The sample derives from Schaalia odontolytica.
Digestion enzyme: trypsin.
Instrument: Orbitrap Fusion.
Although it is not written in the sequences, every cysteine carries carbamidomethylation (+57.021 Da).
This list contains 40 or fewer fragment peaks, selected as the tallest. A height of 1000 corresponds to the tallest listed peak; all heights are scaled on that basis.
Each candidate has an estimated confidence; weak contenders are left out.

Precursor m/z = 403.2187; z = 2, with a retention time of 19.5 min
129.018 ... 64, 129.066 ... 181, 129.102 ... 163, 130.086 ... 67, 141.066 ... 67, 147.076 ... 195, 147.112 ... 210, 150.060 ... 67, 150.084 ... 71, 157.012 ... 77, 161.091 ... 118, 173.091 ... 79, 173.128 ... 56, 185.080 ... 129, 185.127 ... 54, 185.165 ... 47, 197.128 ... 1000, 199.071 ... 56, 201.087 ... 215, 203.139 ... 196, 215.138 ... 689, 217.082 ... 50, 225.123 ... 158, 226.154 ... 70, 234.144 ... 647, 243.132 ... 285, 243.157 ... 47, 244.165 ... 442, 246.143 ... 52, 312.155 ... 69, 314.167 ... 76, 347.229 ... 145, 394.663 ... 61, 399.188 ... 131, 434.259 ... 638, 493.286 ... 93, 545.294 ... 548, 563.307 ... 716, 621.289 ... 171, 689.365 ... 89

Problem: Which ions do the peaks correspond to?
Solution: 129.102 y1-H2O+ | 130.086 y1-NH3+ | 147.112 y1+ | 199.071 ES-H2O internal | 215.138 a2+ | 217.082 ES internal | 225.123 b2-H2O+ | 234.144 y2+ | 243.132 b2+ | 347.229 y3+ | 434.259 y4+ | 545.294 y5-H2O+ | 563.307 y5+

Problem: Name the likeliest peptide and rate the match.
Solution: EIESLSK, firm, 98%

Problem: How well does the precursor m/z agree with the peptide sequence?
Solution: Taking 403.2187 as the calculated m/z, the error equals -0.1 ppm.